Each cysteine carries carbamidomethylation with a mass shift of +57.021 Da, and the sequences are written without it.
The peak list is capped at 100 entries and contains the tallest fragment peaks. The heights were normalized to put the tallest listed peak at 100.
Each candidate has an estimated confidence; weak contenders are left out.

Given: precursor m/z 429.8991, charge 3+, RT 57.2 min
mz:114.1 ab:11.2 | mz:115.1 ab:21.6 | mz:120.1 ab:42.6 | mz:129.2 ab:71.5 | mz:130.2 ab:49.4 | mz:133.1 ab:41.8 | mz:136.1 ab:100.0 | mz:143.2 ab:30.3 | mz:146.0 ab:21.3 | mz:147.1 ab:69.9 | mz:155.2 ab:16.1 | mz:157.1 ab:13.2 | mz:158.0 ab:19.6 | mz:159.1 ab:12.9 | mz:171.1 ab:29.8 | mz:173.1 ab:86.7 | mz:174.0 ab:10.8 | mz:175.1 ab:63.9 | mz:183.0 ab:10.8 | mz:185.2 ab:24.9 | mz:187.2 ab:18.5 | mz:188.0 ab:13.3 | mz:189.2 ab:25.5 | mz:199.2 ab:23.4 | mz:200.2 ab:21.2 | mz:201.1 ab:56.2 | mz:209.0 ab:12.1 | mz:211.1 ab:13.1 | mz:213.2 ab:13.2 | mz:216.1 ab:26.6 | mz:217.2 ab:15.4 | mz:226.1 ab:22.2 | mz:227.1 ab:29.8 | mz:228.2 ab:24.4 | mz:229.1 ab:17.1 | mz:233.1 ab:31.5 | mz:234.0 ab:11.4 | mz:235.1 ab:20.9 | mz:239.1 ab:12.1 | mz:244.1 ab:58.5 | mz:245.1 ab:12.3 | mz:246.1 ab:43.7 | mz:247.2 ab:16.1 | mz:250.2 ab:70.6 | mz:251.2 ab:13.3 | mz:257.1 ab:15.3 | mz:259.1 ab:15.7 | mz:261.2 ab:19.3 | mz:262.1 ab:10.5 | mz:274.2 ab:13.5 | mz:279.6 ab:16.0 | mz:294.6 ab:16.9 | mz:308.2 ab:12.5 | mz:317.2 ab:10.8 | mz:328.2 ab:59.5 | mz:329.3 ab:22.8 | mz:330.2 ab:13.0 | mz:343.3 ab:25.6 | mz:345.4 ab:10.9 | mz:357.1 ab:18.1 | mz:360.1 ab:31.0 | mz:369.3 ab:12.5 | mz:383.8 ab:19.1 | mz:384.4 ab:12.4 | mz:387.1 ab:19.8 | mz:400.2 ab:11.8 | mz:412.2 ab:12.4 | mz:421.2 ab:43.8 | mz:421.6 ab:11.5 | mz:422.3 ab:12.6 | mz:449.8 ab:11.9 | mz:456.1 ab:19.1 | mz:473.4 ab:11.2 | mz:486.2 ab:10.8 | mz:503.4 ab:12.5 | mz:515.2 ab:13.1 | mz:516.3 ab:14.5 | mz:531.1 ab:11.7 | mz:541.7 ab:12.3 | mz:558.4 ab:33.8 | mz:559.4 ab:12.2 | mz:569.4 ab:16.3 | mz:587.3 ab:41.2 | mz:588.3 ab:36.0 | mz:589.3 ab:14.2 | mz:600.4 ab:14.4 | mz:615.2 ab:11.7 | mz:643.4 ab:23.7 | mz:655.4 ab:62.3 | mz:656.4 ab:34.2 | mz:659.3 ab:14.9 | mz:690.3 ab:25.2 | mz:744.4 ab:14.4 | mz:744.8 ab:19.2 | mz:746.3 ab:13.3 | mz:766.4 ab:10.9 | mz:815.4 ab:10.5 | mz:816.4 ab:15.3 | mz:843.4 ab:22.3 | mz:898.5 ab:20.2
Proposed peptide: LITSTVGTDGAPR 0.90; alternatively TVRDDLDQVVK 0.05
Another sequence also explains some of the peaks.
Error: -5.9 ppm
Intensity explained: 10%
Backbone bonds with an ion: 8 of 12
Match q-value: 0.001
Organism: Prymnesium parvum
Observed mass: 1286.675 Da
Order taken from the database: S4-T5, G7-T8, A11-P12
What each peak is under the best match: 175.1 is y1 | 227.1 is b2 | 308.2 is b6++ | 328.2 is b3 | 343.3 is y3 | 400.2 is y4 | 473.4 is b10++ | 515.2 is y5 | 516.3 is b5 | 615.2 is b6

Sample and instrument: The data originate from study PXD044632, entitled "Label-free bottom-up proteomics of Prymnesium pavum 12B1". In terms of species, the sample is from Prymnesium parvum. Sample conditions: strain: 12B1; material: lyophilized cell pellet; extract: tryptic peptides (urea/SDS lysate). Digestion enzyme: trypsin. Peptides were fragmented with HCD and the spectra were recorded on Orbitrap Fusion. Fragment m/z values are accurate only to about 0.5.